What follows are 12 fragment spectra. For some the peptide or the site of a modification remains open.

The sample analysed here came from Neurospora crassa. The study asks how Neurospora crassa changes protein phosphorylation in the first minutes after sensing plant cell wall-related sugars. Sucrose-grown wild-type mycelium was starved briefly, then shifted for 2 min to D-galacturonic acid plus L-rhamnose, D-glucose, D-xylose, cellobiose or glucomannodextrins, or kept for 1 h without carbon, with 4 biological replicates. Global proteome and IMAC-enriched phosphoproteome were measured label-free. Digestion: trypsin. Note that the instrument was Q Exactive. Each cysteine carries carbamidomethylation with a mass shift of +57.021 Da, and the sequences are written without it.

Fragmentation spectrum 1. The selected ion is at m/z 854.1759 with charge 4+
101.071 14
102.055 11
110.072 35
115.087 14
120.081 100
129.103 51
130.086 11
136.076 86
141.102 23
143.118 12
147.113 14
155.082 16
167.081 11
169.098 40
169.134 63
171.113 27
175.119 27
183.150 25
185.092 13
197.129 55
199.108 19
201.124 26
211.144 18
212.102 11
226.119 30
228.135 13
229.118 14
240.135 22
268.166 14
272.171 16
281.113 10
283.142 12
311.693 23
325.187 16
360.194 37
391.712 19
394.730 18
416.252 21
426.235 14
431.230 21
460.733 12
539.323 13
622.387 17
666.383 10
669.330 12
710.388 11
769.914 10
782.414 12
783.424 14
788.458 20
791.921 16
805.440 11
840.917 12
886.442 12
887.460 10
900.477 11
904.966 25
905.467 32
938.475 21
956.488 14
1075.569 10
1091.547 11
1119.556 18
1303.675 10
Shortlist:
- SRPSSPGLSSYLAPVYAPANFSLNRPTS[Phospho]PTAK, probability 0.60
- SRPSSPGLSSYLAPVYAPANFS[Phospho]LNRPTSPTAK, probability 0.15
- SRPSSPGLSSYLAPVYAPANFSLNRPT[Phospho]SPTAK, probability 0.10
Precursor neutral mass: 3412.674 Da
Peak annotations under the best match: 120.081 = imm. F; 129.103 = y1-18; 130.086 = y1-17; 136.076 = imm. Y; 147.113 = y1; 201.124 = y2-17; 240.135 = int. APA; 268.166 = int. PGL; 283.142 = int. PAN; 360.194 = int. PVY; 391.712 = b8(2+); 416.252 = y4; 431.230 = int. APVY; 669.330 = b7; 782.414 = b8; 791.921 = y15-98(2+); 840.917 = y15(2+); 938.475 = b10-18; 956.488 = b10; 1091.547 = y20(2+); 1119.556 = b11; 1303.675 = b13

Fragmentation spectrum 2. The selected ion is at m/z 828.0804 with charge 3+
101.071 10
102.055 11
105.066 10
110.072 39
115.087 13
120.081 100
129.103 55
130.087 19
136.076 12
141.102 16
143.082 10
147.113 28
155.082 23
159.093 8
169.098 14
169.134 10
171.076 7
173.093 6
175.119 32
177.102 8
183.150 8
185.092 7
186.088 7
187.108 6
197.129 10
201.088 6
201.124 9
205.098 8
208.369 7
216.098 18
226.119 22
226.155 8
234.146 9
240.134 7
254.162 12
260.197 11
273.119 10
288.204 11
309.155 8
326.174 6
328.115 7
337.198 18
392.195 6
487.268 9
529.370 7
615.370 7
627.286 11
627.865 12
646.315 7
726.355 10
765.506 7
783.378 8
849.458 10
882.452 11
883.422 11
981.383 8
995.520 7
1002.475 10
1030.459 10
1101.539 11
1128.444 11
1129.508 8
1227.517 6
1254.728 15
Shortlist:
- AAS[Phospho]NARSEGGFVPGATYHVGVLLK with an M+1 precursor, probability 0.55
- AASNARS[Phospho]EGGFVPGATYHVGVLLK with an M+1 precursor, probability 0.35
Precursor neutral mass: 2481.219 Da (M+1 peak)
Peak annotations under the best match: 102.055 = imm. E; 110.072 = imm. H; 115.087 = a2; 120.081 = imm. F; 129.103 = y1-18; 130.087 = y1-17; 136.076 = imm. Y; 143.082 = b2; 147.113 = y1; 226.119 = int. PGA; 260.197 = y2; 529.370 = y5; 627.286 = int. PGATYH; 627.865 = y12(2+); 765.506 = y7; 981.383 = b10; 1030.459 = b11-98; 1128.444 = b11; 1227.517 = b12; 1254.728 = y12

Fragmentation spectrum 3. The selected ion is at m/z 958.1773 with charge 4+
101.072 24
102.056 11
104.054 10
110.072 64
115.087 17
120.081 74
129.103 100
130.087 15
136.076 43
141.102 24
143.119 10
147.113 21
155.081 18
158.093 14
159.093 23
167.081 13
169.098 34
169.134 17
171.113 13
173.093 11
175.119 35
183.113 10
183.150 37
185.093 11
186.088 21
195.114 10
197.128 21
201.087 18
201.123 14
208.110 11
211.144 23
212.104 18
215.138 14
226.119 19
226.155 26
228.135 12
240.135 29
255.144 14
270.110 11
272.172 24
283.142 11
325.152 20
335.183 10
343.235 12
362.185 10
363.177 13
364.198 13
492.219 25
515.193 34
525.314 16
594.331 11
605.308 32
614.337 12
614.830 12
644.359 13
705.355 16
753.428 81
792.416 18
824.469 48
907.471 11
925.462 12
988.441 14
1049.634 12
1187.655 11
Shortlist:
- QGTMDPGAHELPGSDTEDHYSDAISS[Phospho]PKAPSSPIPR with an M+2 precursor, probability 0.25
- QGTMDPGAHELPGSDTEDHY[Phospho]SDAISSPKAPSSPIPR with an M+2 precursor, probability 0.10
- QGTMDPGAHELPGSDTEDHYSDAIS[Phospho]SPKAPSSPIPR with an M+2 precursor, probability 0.05
- QGTMDPGAHELPGS[Phospho]DTEDHYSDAISSPKAPSSPIPR with an M+2 precursor, probability 0.05
Precursor neutral mass: 3828.680 Da (M+2 peak)
Peak annotations under the best match: 101.072 = a1; 102.056 = imm. E; 104.054 = imm. M; 110.072 = imm. H; 136.076 = imm. Y; 158.093 = a2; 175.119 = y1; 186.088 = b2; 226.119 = int. PGA; 255.144 = y2-17; 270.110 = b3-17; 272.172 = y2; 363.177 = int. PGAH; 492.219 = int. PGAHE; 515.193 = b5-18; 525.314 = y10(2+); 605.308 = int. PGAHEL; 753.428 = y7; 824.469 = y8

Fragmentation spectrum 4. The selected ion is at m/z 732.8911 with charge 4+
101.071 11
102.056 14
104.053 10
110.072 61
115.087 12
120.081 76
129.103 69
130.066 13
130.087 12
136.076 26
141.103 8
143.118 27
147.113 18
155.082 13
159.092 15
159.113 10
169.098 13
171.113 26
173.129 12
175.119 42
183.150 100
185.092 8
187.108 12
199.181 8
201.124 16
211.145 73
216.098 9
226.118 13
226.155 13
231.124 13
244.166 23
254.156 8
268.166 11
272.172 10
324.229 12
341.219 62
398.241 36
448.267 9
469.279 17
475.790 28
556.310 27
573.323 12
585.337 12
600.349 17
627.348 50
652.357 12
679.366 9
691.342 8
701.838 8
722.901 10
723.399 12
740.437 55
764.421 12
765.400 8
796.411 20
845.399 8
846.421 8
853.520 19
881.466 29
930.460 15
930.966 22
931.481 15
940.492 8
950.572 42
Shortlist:
- VAPLPRPHS[Phospho]AHLGETFSVPLIASAGPPK with an M+2 precursor, probability 0.95
Formula: C131H209N36O38P | Intensity explained: 73% | Precursor neutral mass: 2927.535 Da (M+2 peak)
Peak annotations: 102.056 = imm. E; 110.072 = imm. H; 120.081 = imm. F; 129.103 = y1-18; 130.087 = y1-17; 141.103 = int. AP-28; 143.118 = a2; 147.113 = y1; 155.082 = int. GP; 159.113 = int. SV-28; 169.098 = int. AP; 171.113 = b2; 183.150 = int. PL-28; 187.108 = int. SV; 211.145 = int. PL; 216.098 = int. SAG; 226.118 = int. AGP; 226.155 = y2-18; 244.166 = y2; 268.166 = b3; 324.229 = int. PLI; 341.219 = y3; 398.241 = y4; 469.279 = y5; 475.790 = y10(2+); 556.310 = y6; 573.323 = b11-98(2+); 627.348 = y7; 722.901 = b14-98(2+); 723.399 = y8-17; 740.437 = y8; 853.520 = y9; 930.460 = b17-18(2+); 930.966 = b17-18(2+)+i; 950.572 = y10

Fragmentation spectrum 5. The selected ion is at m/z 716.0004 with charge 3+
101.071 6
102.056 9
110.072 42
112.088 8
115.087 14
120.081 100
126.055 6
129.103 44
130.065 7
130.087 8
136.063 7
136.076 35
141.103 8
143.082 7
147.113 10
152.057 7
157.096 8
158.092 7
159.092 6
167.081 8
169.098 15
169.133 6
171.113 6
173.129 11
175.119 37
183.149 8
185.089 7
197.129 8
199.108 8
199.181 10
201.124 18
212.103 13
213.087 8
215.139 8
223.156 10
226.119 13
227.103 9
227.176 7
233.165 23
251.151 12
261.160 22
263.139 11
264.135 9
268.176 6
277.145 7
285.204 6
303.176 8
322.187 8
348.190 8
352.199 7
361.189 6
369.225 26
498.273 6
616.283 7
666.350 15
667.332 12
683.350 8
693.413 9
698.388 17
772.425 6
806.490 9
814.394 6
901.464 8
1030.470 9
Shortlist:
- KRPS[Phospho]LEIITDFNS[Phospho]HTAR with an M+1 precursor, probability 0.65
- KRPSLEIIT[Phospho]DFNS[Phospho]HTAR with an M+1 precursor, probability 0.05
- KRPS[Phospho]LEIITDFNSHT[Phospho]AR with an M+1 precursor, probability 0.05
Precursor neutral mass: 2144.979 Da (M+1 peak)
Peak annotations under the best match: 102.056 = imm. E; 110.072 = imm. H; 112.088 = imm. R-17; 120.081 = imm. F; 158.092 = y1-17; 175.119 = y1; 268.176 = b2-17; 277.145 = y5-98(2+); 285.204 = b2; 667.332 = y6-98; 693.413 = b6-98; 806.490 = b7-98; 814.394 = y7-98; 1030.470 = y9-98

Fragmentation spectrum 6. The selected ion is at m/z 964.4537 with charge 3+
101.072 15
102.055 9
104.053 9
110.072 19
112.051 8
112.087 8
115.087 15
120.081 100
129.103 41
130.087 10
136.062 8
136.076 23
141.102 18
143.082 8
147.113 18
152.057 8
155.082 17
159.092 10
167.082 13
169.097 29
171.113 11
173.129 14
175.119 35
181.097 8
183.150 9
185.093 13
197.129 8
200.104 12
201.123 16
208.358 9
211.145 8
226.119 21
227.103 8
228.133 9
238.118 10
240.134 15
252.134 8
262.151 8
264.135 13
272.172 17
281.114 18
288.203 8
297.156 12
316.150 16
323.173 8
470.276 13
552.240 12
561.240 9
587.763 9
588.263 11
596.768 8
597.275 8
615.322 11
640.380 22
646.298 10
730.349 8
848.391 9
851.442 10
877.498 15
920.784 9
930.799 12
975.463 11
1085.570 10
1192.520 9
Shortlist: no peptide assigned
Precursor neutral mass: 2890.339 Da

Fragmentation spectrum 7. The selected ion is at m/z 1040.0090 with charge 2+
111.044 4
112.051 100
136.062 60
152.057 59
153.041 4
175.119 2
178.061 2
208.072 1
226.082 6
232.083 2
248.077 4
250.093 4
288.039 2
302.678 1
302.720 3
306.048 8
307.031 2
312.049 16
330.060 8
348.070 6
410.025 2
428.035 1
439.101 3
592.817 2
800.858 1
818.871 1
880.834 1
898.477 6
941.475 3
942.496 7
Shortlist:
- KDSIAM[Oxidation]T[Phospho]VPPRPSTTAGPR with an M+1 precursor, probability 0.20
- KDS[Phospho]IAM[Oxidation]TVPPRPSTTAGPR with an M+1 precursor, probability 0.15
- KDSIAM[Oxidation]TVPPRPS[Phospho]TTAGPR with an M+1 precursor, probability 0.10
- KDSIAM[Oxidation]TVPPRPSTT[Phospho]AGPR with an M+1 precursor, probability 0.05
Precursor neutral mass: 2078.003 Da (M+1 peak)
Peak annotations under the best match: 175.119 = y1; 941.475 = b9-98; 942.496 = y9

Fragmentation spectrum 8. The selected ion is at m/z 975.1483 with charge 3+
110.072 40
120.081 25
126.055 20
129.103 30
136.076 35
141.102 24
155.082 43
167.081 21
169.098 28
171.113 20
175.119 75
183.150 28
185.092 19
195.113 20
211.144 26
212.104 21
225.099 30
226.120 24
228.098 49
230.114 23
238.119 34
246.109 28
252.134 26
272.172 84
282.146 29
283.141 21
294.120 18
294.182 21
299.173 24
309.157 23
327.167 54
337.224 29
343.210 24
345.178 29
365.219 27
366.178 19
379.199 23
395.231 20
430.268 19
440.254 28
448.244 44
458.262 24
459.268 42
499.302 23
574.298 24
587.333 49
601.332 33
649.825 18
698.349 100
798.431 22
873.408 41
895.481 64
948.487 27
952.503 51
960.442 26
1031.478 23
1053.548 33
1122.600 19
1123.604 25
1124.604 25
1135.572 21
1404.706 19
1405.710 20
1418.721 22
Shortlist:
- TGSVLPPPSPSASNLPS[Phospho]AGATGPPNPFAPR with an M+2 precursor, probability 0.70
- TGSVLPPPS[Phospho]PSASNLPSAGATGPPNPFAPR with an M+2 precursor, probability 0.10
Precursor neutral mass: 2922.423 Da (M+2 peak)
Peak annotations under the best match: 120.081 = imm. F; 175.119 = y1; 212.104 = int. GAT-18; 228.098 = b3-18; 230.114 = int. GAT; 246.109 = b3; 252.134 = int. GPP; 272.172 = y2; 282.146 = int. PPS; 309.157 = int. PPN; 327.167 = b4-18; 343.210 = y3; 345.178 = b4; 366.178 = int. GPPN; 379.199 = int. PPPS; 430.268 = a5; 440.254 = b5-18; 448.244 = y8(2+); 458.262 = b5; 587.333 = y5; 798.431 = y7; 895.481 = y8; 952.503 = y9; 1053.548 = y10; 1418.721 = y15-98

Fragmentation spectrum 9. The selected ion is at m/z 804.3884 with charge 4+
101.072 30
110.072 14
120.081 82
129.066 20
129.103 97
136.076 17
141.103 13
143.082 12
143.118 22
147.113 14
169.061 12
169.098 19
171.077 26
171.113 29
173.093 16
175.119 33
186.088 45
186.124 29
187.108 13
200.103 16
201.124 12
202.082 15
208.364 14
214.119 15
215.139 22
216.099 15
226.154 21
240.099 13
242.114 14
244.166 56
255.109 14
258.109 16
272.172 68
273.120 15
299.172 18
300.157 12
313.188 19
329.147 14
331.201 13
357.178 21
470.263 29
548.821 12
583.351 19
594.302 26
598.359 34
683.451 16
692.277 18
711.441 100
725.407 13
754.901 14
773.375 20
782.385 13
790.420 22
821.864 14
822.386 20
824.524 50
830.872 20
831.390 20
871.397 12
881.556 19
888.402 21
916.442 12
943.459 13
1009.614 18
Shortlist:
- KLGLDAILGQSSTAVSNTDGKTS[Phospho]PVGSHS[Phospho]PK with an M+2 precursor, probability 0.45
- KLGLDAILGQSSTAVSNTDGKTS[Phospho]PVGS[Phospho]HSPK with an M+2 precursor, probability 0.10
- KLGLDAILGQSSTAVS[Phospho]NTDGKTSPVGSHS[Phospho]PK with an M+2 precursor, probability 0.10
- KLGLDAILGQSSTAVSNTDGKT[Phospho]SPVGSHS[Phospho]PK with an M+2 precursor, probability 0.10
Precursor neutral mass: 3213.524 Da (M+2 peak)
Peak annotations under the best match: 101.072 = imm. Q; 110.072 = imm. H; 129.103 = y1-18; 141.103 = b3-18(2+); 147.113 = y1; 226.154 = y2-18; 244.166 = y2; 255.109 = int. GQS-18; 273.120 = int. GQS; 299.172 = int. LGQ; 300.157 = int. LDA; 313.188 = y3-98; 357.178 = int. GLDA; 548.821 = b11(2+); 594.302 = y6-98; 598.359 = b6; 683.451 = a7; 692.277 = y6; 711.441 = b7; 790.420 = y8-98; 824.524 = b8; 830.872 = y16-98(2+); 881.556 = b9; 888.402 = y8; 1009.614 = b10

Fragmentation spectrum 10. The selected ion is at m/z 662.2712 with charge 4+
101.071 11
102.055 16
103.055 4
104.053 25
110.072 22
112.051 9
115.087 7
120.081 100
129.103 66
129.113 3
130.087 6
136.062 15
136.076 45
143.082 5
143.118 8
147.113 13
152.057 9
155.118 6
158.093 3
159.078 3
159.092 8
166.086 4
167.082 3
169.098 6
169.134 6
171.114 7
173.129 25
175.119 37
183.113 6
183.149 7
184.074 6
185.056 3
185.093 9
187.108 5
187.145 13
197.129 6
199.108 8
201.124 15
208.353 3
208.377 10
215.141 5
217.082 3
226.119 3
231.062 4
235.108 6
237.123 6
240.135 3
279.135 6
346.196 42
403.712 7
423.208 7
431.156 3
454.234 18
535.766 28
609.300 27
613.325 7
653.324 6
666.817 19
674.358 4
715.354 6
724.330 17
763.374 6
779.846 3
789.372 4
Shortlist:
- MKYT[Phospho]FSDDEDDFYTDSTATRR with an M+2 precursor, probability 0.50
- MKYTFS[Phospho]DDEDDFYTDSTATRR with an M+2 precursor, probability 0.45
Precursor neutral mass: 2645.056 Da (M+2 peak)
Peak annotations under the best match: 102.055 = imm. E; 104.053 = imm. M; 120.081 = imm. F; 129.113 = imm. R; 136.076 = imm. Y; 158.093 = y1-17; 175.119 = y1; 217.082 = int. TD; 231.062 = int. DD; 235.108 = int. FS; 346.196 = y6(2+); 403.712 = y7(2+); 423.208 = b3; 454.234 = y8(2+); 535.766 = y9(2+); 609.300 = y10(2+); 666.817 = y11(2+); 674.358 = y6-17; 724.330 = y12(2+); 779.846 = y13-18(2+)

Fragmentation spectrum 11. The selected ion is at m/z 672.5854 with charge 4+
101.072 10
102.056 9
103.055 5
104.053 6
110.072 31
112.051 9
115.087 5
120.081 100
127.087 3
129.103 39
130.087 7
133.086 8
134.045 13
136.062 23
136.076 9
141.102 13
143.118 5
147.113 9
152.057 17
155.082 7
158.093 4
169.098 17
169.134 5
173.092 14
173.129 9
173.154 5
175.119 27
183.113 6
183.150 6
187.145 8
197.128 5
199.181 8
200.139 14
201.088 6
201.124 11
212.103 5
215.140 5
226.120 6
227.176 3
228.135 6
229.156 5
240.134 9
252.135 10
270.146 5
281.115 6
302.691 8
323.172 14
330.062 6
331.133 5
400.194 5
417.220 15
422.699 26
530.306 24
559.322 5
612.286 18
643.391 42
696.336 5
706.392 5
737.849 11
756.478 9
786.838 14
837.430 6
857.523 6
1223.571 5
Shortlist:
- NIQAS[Phospho]HHHSASAPATPAATIILNQR with an M+1 precursor, probability 0.30
- NIQASHHHS[Phospho]ASAPATPAATIILNQR with an M+1 precursor, probability 0.30
- NIQASHHHSAS[Phospho]APATPAATIILNQR with an M+1 precursor, probability 0.25
Precursor neutral mass: 2686.312 Da (M+1 peak)
Peak annotations under the best match: 101.072 = imm. Q; 110.072 = imm. H; 158.093 = y1-17; 175.119 = y1; 200.139 = a2; 228.135 = b2; 240.134 = int. APA; 252.135 = int. PAT-18; 270.146 = int. PAT; 400.194 = y3-17; 417.220 = y3; 530.306 = y4; 612.286 = b12-98(2+); 643.391 = y5; 696.336 = b14-98(2+); 756.478 = y6; 786.838 = b15-18(2+); 857.523 = y7; 1223.571 = b12-98

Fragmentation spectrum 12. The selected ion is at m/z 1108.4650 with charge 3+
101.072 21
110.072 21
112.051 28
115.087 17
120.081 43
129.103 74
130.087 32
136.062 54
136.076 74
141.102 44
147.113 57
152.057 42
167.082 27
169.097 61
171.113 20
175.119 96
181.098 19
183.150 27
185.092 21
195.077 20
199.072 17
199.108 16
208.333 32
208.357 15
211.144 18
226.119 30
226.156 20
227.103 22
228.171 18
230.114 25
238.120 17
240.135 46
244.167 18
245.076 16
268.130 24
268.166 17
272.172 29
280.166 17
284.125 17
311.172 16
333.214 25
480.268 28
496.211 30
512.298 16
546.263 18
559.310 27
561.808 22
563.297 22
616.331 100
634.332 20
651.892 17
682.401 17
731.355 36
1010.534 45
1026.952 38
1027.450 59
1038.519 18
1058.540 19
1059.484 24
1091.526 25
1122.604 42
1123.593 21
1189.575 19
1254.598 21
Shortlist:
- APAVSHATNQNYAS[Phospho]PTESEFS[Phospho]ELDGPESVK with an M+1 precursor, probability 0.55
- APAVSHATNQNYASPTES[Phospho]EFS[Phospho]ELDGPESVK with an M+1 precursor, probability 0.15
- APAVSHATNQNYASPT[Phospho]ESEFS[Phospho]ELDGPESVK with an M+1 precursor, probability 0.10
- APAVSHATNQNYAS[Phospho]PTES[Phospho]EFSELDGPESVK with an M+1 precursor, probability 0.05
Precursor neutral mass: 3322.373 Da (M+1 peak)
Peak annotations under the best match: 101.072 = imm. Q; 110.072 = imm. H; 120.081 = imm. F; 129.103 = y1-18; 130.087 = y1-17; 136.076 = imm. Y; 141.102 = a2; 147.113 = y1; 169.097 = b2; 228.171 = y2-18; 240.135 = b3; 268.166 = int. PAV; 284.125 = int. GPE; 333.214 = y3; 546.263 = b11(2+); 559.310 = y5; 563.297 = b6; 616.331 = y6; 634.332 = b7; 731.355 = y7; 1091.526 = b11; 1189.575 = y11-98; 1254.598 = b12